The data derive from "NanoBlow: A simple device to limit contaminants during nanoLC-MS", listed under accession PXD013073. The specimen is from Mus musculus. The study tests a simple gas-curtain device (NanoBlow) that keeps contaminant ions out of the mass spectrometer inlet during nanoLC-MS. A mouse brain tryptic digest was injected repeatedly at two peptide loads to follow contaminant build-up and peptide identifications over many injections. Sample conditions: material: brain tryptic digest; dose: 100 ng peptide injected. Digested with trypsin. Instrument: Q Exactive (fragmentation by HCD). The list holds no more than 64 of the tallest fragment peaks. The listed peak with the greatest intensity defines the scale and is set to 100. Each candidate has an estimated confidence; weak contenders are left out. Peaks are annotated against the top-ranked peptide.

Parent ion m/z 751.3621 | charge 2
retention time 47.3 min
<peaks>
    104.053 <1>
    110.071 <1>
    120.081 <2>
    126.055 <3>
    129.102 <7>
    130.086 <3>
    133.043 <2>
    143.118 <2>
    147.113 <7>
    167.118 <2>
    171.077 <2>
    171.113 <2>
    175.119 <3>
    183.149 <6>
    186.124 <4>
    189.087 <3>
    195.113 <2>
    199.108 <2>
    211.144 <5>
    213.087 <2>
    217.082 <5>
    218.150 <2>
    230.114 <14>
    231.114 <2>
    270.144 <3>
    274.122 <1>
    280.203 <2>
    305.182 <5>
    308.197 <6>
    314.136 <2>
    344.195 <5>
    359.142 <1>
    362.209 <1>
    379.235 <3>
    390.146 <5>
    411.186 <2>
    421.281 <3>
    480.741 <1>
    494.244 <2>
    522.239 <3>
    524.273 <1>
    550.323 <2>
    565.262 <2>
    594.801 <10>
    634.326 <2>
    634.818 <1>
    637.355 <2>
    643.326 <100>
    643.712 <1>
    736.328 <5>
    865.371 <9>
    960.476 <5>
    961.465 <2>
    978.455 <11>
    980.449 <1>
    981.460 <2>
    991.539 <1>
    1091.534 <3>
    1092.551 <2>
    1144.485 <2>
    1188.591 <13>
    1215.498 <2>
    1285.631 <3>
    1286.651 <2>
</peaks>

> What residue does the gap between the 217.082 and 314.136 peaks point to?
The spacing comes out at 97.054. That corresponds to proline (P), residue mass 97.053.

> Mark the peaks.
147.113: y1; 218.150: y2; 305.182: y3; 565.262: y5; 736.328: y7; 865.371: y8; 978.455: y9; 1091.534: y10; 1188.591: y11; 594.801: y11^2; 643.326: y12^2; 217.082: b2; 314.136: b3; 411.186: b4; 524.273: b5; 637.355: b6; 129.102: y1-H2O; 130.086: y1-NH3; 634.326: y12-H2O^2; 634.818: y12-NH3^2; 189.087: a2; 167.118: PP-CO internal; 183.149: PI-CO internal; 195.113: PP internal; 211.144: PI internal; 213.087: DP internal; 308.197: PPI internal; 421.281: PPII internal; 550.323: PPIIE internal; 104.053: imm. M

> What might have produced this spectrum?
TDPPIIEGNMESAK (confident)